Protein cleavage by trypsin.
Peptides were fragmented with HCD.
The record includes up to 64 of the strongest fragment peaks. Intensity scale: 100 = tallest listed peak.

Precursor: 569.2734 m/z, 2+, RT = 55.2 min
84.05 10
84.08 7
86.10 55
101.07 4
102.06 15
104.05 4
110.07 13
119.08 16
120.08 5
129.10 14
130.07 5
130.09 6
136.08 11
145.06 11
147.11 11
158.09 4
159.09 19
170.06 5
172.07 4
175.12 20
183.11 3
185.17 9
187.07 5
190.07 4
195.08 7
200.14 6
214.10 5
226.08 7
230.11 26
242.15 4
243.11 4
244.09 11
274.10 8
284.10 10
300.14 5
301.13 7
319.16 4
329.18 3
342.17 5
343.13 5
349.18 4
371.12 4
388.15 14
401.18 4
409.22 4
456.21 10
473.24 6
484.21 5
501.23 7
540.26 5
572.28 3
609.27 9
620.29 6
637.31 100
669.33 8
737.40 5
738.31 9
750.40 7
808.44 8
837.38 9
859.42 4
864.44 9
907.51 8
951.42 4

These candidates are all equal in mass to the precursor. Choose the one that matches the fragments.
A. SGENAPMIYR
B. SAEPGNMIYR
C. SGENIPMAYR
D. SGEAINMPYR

Candidate C. b and y ions matched: 6 for A, 1 for B, 11 for C and 5 for D.

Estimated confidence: near certain, 99%
What each peak is: immonium E-H2O (84.05) | immonium L/I (86.10) | immonium E (102.06) | immonium M (104.05) | immonium Y (136.08) | b2 (145.06) | y1-NH3 (158.09) | y1 (175.12) | int. GE (187.07) | int. EN-H2O (226.08) | int. EN (244.09) | b3 (274.10) | int. PMA (300.14) | y5++ (319.16) | b4-NH3 (371.12) | b4 (388.15) | y3 (409.22) | a5 (473.24) | b5-NH3 (484.21) | b5 (501.23) | y4 (540.26) | y5-NH3 (620.29) | y5 (637.31) | y6 (750.40) | y7 (864.44)